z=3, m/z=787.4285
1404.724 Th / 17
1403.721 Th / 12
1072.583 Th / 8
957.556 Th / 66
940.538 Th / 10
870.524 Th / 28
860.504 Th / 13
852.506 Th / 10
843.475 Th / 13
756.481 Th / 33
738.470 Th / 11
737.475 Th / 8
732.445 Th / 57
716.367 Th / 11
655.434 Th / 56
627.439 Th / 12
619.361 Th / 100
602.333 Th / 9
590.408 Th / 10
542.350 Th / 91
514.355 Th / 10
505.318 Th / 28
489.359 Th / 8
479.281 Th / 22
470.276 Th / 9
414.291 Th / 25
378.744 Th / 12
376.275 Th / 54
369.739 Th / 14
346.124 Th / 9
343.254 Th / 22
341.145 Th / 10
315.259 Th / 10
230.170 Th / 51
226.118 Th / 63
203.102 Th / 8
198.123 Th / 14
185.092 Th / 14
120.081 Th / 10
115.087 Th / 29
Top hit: (+229.16)-IAQITNSTTEDPQINEK(+229.16)
How sure: 99%
Modifications: a TMT 6/10/11-plex tag on the N-terminus and a TMT 6/10/11-plex tag on K17; Theoretical neutral mass: 2359.2637 Da; Share of listed intensity explained: 90%; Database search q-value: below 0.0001; Protein match: Protein lingerer (lig, Q86S05); Residues: 72-88; Observed mass: 2359.264 Da
Marked peaks:
m/z 376.275: y1
m/z 505.318: y2
m/z 619.361: y3
m/z 732.445: y4
m/z 860.504: y5
m/z 479.281: y6^2
m/z 1072.583: y7
m/z 343.254: b1
m/z 414.291: b2
m/z 542.350: b3
m/z 655.434: b4
m/z 756.481: b5
m/z 870.524: b6
m/z 957.556: b7
m/z 1403.721: b11
m/z 602.333: y3-NH3
m/z 843.475: y5-NH3
m/z 470.276: y6-H2O^2
m/z 738.470: b5-H2O
m/z 852.506: b6-H2O
m/z 940.538: b7-NH3
m/z 315.259: a1
m/z 514.355: a3
m/z 627.439: a4
m/z 185.092: internal TT-H2O
m/z 198.123: internal PQ-CO
m/z 203.102: internal TT
m/z 226.118: internal PQ
m/z 341.145: internal DPQ
m/z 346.124: internal TED
m/z 230.170: intact tag
m/z 1404.724: b11 13C

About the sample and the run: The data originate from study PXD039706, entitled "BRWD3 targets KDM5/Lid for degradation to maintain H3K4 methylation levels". Sample source (organism): Drosophila melanogaster. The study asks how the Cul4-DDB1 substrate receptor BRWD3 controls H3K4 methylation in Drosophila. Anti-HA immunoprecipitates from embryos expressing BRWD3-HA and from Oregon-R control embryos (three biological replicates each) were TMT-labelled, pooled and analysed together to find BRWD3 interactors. Sample details: material: embryos; time: 18-24 h after egg laying; extract: anti-HA immunoprecipitation; mixed conditions: BRWD3-HA IP and Oregon-R control IP, 3 replicates each. enzyme=trypsin. The instrument in this experiment was Orbitrap Fusion; ions were fragmented by HCD.